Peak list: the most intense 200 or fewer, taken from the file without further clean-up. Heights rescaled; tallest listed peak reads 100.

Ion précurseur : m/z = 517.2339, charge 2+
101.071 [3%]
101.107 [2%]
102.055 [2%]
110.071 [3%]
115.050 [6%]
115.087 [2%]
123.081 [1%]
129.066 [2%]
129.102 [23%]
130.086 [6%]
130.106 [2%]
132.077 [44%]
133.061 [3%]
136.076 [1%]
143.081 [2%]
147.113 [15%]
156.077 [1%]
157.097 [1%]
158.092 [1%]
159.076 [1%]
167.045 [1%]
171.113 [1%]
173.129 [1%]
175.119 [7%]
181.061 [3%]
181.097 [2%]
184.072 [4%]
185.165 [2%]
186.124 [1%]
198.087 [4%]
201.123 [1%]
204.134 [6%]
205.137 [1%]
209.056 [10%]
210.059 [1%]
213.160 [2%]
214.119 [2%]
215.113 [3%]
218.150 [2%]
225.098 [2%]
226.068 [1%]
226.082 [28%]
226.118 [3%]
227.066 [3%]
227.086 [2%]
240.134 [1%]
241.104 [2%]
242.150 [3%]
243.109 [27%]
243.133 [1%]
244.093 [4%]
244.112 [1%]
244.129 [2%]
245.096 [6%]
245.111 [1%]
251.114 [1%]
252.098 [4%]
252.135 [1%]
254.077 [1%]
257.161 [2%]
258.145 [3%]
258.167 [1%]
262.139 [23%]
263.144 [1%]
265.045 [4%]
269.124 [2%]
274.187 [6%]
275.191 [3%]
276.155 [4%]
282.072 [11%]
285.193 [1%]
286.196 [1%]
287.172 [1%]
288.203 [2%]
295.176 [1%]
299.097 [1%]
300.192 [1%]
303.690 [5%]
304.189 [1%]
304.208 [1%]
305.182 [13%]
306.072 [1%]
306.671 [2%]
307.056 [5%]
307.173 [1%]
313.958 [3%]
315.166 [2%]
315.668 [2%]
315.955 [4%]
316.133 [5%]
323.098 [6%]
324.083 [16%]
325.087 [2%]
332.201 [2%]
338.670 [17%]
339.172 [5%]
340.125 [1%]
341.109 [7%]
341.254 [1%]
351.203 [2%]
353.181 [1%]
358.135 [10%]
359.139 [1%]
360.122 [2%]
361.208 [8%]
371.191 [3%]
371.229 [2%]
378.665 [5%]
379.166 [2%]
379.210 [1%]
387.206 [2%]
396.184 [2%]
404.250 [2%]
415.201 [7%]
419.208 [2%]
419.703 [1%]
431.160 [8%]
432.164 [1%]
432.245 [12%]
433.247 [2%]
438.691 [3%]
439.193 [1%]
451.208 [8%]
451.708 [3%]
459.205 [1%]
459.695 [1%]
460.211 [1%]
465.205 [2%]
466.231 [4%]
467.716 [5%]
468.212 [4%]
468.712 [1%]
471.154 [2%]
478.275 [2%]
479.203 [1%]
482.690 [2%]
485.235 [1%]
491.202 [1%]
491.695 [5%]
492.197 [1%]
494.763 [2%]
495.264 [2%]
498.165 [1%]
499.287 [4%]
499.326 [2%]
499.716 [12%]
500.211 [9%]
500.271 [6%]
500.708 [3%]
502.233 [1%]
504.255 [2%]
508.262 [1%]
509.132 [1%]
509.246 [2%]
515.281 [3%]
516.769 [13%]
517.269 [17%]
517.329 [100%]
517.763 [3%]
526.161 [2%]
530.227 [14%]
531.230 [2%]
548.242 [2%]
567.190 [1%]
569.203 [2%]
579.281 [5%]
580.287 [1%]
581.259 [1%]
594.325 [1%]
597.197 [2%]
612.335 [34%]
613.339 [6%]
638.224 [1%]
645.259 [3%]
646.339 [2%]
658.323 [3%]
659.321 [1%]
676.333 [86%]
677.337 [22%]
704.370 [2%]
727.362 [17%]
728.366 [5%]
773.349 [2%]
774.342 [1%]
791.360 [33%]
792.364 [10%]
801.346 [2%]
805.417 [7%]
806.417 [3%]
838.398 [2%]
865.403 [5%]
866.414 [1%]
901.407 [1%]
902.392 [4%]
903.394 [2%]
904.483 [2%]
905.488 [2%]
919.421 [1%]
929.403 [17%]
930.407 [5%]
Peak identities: 147.113 y1; 262.139 y2; 361.208 y3; 432.245 y4; 579.281 y5; 676.333 y6; 338.670 y6(2+); 791.360 y7; 396.184 y7(2+); 919.421 y8; 243.109 b2; 358.135 b3; 129.102 y1-18; 130.086 y1-17; 244.129 y2-18; 245.111 y2-17; 515.281 y5-64; 612.335 y6-64; 658.323 y6-18; 306.671 y6-64(2+); 727.362 y7-64; 773.349 y7-18; 901.407 y8-18; 902.392 y8-17; 451.208 y8-18(2+); 225.098 b2-18; 226.082 b2-17; 340.125 b3-18; 341.109 b3-17; 215.113 a2; 485.235 parent-64(2+); 171.113 int(AV); 244.093 int(QD); 245.096 int(PM[Oxidation]); 316.133 int(PM[Oxidation]A); 360.122 int(DPM[Oxidation]); 415.201 int(PM[Oxidation]AV); 431.160 int(DPM[Oxidation]A); 530.227 int(PM[Oxidation]AVD); 101.071 Q immonium; 101.107 K immonium; 130.106 y1-18 iso1; 227.086 b2-17 iso1; 244.112 b2 iso1; 263.144 y2 iso1; 307.173 y6-64(2+) iso1; 339.172 y6(2+) iso1; 359.139 b3 iso1; 432.164 int(DPM[Oxidation]A) iso1; 433.247 y4 iso1; 451.708 y8-18(2+) iso1; 531.230 int(PM[Oxidation]AVD) iso1; 580.287 y5 iso1; 613.339 y6-64 iso1; 659.321 y6-18 iso1; 677.337 y6 iso1; 728.366 y7-64 iso1; 792.364 y7 iso1; 903.394 y8-17 iso1
ID: NQDPM[Oxidation]AVDK - near certain
Mods: oxidation on M5; Elemental formula: C41H68N12O17S; Matched intensity: 48%; Cleavages seen: 8 of 8; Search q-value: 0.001; Precursor neutral mass: 1032.453 Da; Specificity: one end was not made by the enzyme

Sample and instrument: Digestion was done with trypsin. Fragmentation: HCD; instrument: Orbitrap Exploris 480.